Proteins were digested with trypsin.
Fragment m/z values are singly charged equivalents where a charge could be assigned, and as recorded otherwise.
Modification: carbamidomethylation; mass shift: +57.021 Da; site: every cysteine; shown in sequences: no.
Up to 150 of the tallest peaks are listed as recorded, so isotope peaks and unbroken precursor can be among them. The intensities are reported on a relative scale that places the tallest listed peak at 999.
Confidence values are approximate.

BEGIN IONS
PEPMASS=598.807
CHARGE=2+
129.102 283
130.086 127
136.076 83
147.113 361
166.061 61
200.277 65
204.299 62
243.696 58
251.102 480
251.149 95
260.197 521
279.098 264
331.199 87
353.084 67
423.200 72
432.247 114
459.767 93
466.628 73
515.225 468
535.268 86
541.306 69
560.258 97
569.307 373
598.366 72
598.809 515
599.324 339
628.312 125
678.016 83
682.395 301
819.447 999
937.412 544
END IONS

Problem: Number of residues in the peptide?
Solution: The peptide is 10 residues long.

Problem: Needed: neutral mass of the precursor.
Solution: Multiplying (m/z − 1.00728) by 2 gives a neutral mass of 1195.599 Da.

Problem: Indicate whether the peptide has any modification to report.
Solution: Nope.

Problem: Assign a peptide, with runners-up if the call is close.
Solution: DYVHIHGDLK
Estimated confidence: 99%
Other candidates: none found

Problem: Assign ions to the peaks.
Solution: 819.447 y7 | 937.412 b8 | 260.197 y2 | 598.809 precursor++ | 251.102 a2 | 515.225 b4 | 569.307 y5 | 147.113 y1 | 682.395 y6 | 129.102 y1-H2O | 279.098 b2 | 130.086 y1-NH3 | 628.312 b5 | 432.247 y4 | 251.149 int. HI | 459.767 y8++ | 136.076 imm. Y | 423.200 int. IHGD

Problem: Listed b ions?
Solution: b2, b4, b5 and b8.